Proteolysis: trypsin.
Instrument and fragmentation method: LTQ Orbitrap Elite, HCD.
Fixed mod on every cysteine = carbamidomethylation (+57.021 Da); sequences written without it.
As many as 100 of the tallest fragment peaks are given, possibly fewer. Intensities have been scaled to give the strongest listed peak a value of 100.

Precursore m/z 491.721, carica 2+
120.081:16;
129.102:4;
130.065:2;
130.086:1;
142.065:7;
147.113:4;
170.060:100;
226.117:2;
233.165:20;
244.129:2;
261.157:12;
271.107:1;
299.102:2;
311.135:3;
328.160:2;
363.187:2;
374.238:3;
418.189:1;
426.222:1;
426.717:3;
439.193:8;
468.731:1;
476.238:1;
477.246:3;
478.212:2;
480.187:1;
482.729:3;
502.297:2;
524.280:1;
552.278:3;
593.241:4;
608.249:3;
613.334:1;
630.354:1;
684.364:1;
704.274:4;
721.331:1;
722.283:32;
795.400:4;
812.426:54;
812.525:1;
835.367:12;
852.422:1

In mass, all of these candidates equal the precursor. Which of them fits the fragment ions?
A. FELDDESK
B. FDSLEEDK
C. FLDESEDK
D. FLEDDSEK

D

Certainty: high
Ions assigned: y1 = 147.11, y3 = 363.19, y4 = 478.21, y5 = 593.24, y6 = 722.28, y7 = 835.37, y7^2 = 418.19, b2 = 261.16, y1-H2O = 129.10, y1-NH3 = 130.09, y6-H2O = 704.27, a2 = 233.17, immonium F = 120.08